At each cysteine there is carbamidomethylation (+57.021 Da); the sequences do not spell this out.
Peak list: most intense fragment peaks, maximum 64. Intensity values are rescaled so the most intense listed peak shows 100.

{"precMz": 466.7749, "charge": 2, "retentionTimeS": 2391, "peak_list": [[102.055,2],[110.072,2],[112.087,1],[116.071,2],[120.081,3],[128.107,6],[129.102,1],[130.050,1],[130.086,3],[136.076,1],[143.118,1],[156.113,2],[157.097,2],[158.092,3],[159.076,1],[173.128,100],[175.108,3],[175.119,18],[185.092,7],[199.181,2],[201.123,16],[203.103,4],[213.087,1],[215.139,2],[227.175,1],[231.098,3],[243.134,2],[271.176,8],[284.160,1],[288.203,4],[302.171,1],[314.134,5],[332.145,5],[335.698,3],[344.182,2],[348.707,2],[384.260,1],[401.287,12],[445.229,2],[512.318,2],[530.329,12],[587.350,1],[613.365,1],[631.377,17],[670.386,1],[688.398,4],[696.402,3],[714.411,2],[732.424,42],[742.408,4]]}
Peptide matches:
1. SLTTEIIR - 0.99
PTMs: none
Calculated monoisotopic mass: 931.5338 Da
Intensity explained: 87%
Backbone bonds with an ion: 6 of 7
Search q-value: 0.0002
Taxon: Synechococcus elongatus
Precursor neutral mass: 931.535 Da
Interpreted peaks: E immonium at 102.055, R-NH3 immonium at 112.087, y1-NH3 at 158.092, a2 at 173.128, internal TT-CO at 175.108, y1 at 175.119, internal TT-H2O at 185.092, internal II-CO at 199.181, b2 at 201.123, internal TT at 203.103, internal TE-H2O at 213.087, internal LT at 215.139, internal II at 227.175, internal TE at 231.098, internal EI at 243.134, y2-NH3 at 271.176, b3-H2O at 284.160, y2 at 288.203, b3 at 302.171, internal TTE-H2O at 314.134, internal TTE at 332.145, internal TEI at 344.182, y3-NH3 at 384.260, y3 at 401.287, internal LTTE at 445.229, y4-H2O at 512.318, y4 at 530.329, y5-H2O at 613.365, y5 at 631.377, y6-H2O at 714.411, y6 at 732.424

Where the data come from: The sample derives from Synechococcus elongatus PCC 7942 = FACHB-805. Conditions of this sample: strain: PCC 7942; material: isolated thylakoid membranes; genotype: wild type; medium: BG11; treatment: growth light (40 µmol photons m-2 s-1); time: 14 days. The digesting enzyme was trypsin. Source instrument: Q Exactive.